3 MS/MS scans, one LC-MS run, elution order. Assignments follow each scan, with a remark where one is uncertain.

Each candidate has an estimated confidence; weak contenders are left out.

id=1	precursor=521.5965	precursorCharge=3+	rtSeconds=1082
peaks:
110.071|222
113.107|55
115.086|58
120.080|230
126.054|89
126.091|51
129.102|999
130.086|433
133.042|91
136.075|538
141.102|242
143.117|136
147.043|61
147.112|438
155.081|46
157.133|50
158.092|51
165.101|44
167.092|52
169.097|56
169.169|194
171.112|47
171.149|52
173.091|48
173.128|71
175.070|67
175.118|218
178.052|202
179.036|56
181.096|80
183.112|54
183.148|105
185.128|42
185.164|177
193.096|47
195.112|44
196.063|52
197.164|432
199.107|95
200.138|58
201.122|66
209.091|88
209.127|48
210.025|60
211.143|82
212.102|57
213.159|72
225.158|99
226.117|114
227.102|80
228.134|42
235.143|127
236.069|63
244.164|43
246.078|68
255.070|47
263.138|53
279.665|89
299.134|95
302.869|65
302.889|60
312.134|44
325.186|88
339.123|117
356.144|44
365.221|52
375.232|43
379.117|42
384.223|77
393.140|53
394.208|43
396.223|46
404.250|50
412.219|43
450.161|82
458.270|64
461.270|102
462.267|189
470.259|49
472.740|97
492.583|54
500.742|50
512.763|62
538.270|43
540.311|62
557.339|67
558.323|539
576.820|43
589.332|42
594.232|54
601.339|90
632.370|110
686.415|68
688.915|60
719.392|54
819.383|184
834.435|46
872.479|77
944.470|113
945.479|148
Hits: unassigned

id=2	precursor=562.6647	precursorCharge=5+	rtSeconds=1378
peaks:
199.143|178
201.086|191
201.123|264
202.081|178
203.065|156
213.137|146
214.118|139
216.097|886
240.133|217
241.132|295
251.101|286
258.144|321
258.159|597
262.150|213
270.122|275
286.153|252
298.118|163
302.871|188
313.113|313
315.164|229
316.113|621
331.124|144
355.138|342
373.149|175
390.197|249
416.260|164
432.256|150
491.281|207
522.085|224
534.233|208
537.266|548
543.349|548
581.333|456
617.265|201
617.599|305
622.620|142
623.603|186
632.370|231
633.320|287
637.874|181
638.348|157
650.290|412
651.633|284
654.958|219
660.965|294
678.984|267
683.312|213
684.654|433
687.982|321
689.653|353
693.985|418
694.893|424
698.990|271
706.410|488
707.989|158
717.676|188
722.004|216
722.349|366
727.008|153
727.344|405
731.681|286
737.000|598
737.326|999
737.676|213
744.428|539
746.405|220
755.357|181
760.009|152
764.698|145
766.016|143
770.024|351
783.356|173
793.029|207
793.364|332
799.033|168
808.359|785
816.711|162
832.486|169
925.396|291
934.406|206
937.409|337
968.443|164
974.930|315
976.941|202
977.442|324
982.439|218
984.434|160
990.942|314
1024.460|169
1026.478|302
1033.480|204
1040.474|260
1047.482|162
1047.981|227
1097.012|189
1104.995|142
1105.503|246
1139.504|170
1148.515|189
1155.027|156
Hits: no confident match

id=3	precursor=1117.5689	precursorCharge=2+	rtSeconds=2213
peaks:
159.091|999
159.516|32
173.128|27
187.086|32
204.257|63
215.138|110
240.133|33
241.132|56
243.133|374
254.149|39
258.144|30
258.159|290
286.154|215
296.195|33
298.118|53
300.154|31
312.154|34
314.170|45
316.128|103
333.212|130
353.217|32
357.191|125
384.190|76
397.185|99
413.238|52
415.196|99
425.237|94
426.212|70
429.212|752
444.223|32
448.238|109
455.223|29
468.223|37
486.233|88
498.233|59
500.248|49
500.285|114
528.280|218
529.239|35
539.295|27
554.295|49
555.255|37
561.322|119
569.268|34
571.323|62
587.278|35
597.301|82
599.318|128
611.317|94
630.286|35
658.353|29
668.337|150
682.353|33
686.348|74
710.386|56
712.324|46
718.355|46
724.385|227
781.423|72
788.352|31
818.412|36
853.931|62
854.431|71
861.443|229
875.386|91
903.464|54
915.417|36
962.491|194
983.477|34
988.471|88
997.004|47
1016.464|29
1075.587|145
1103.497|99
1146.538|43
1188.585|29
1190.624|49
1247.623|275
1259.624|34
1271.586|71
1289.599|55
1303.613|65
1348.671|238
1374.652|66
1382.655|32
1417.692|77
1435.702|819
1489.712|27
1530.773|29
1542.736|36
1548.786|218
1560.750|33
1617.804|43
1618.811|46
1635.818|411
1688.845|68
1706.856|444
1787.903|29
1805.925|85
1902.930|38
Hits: none found

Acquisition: This sample is of Mus musculus origin. Sample details: genotype: wild type; treatment: anti-MCCA antibody pull-down. The proteins underwent trypsin digestion. The spectra come from Q Exactive, and fragmentation was by HCD.